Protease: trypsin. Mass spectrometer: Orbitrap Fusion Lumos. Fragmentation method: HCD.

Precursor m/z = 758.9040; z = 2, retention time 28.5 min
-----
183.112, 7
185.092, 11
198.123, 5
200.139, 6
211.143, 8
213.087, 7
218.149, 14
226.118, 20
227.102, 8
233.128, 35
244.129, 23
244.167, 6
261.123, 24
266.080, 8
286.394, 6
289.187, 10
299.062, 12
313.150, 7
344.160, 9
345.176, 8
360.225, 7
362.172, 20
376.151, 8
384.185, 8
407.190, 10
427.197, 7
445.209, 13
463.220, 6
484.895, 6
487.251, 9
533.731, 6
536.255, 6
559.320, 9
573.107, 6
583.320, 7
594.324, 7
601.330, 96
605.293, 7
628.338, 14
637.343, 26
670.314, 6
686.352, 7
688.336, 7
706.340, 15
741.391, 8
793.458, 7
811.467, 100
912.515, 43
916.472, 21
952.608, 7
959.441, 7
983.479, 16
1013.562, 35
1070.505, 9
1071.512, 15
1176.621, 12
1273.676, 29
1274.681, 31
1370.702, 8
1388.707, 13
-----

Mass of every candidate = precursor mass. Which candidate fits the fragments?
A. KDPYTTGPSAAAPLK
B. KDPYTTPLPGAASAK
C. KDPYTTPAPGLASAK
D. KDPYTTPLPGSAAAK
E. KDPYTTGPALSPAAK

KDPYTTPLPGSAAAK, option D. The matched b and y ions number 11 for A, 14 for B, 12 for C, 16 for D and 13 for E.

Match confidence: 99%
Peak identities: 811.467 [y9]; 601.330 [y7]; 912.515 [y10]; 1013.562 [y11]; 233.128 [PY-CO internal]; 1274.681 [y13 isotope]; 1273.676 [y13]; 637.343 [y13^2+]; 261.123 [PY internal]; 244.129 [b2]; 916.472 [b8]; 362.172 [PYT internal]; 226.118 [b2-H2O]; 706.340 [b6]; 628.338 [y13-H2O^2+]; 218.149 [y2]; 1388.707 [y14]; 1176.621 [y12]; 185.092 [DP-CO internal]; 289.187 [y3]; 344.160 [PYT-H2O internal]; 487.251 [y6-NH3]; 227.102 [b2-NH3]; 1370.702 [b14]; 211.143 [PL internal]; 376.151 [DPY internal]; 384.185 [PGSAA internal]; 313.150 [PGSA internal]; 360.225 [y4]; 583.320 [y7-H2O]; 793.458 [y9-H2O]; 688.336 [b6-H2O]; 213.087 [DP internal]; 605.293 [b5]; 463.220 [PYTT internal]; 200.139 [y2-H2O]